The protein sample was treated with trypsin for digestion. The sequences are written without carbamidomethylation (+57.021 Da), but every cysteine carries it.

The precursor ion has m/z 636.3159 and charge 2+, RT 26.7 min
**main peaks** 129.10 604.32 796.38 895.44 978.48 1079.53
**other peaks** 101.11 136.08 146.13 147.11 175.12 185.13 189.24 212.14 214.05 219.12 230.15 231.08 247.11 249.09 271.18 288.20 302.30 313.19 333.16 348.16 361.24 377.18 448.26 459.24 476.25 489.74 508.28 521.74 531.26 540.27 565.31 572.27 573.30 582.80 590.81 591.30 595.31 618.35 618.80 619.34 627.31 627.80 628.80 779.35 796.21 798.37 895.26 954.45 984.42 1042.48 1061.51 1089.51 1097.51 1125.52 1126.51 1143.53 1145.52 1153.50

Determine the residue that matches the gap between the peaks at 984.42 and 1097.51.
Subtraction gives 113.09, which matches the residue mass of leucine or isoleucine (L/I) (113.08).

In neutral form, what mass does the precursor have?
With 1.00728 as the proton mass, (m/z − 1.00728) × 2 = 1270.617 Da.

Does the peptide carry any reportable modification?
The answer is yes: oxidation on M3.

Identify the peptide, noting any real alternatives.
KTM(ox)VCAGGYIR 99%

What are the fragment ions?
y1+ at 175.12, y2+ at 288.20, y5+ at 565.31, y7+ at 796.38, y8+ at 895.44, y9+ at 1042.48, y9++ at 521.74, y10+ at 1143.53, y10++ at 572.27, b2+ at 230.15, b3+ at 377.18, b4+ at 476.25, b9+ at 984.42, b10+ at 1097.51, y2-NH3+ at 271.18, y7-NH3+ at 779.35, y9-CH4SO+ at 978.48, y9-CH4SO++ at 489.74, y10-CH4SO+ at 1079.53, y10-H2O+ at 1125.52, y10-NH3+ at 1126.51, y10-CH4SO++ at 540.27, b2-H2O+ at 212.14, b3-CH4SO+ at 313.19, a1+ at 101.11, a4+ at 448.26, prec-CH4SO++ at 604.32, prec-H2O++ at 627.31, prec-NH3++ at 627.80, internal M(ox)V-CO at 219.12, internal TM(ox)-H2O at 231.08, internal M(ox)V at 247.11, internal TM(ox) at 249.09, internal TM(ox)V at 348.16, immonium Y at 136.08

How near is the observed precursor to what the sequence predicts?
Theoretical m/z 636.3154; mass error +0.8 ppm.

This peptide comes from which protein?
Chymotrypsin-like elastase family member 3A (CELA3A, P09093, Homo sapiens), residues 200 to 210.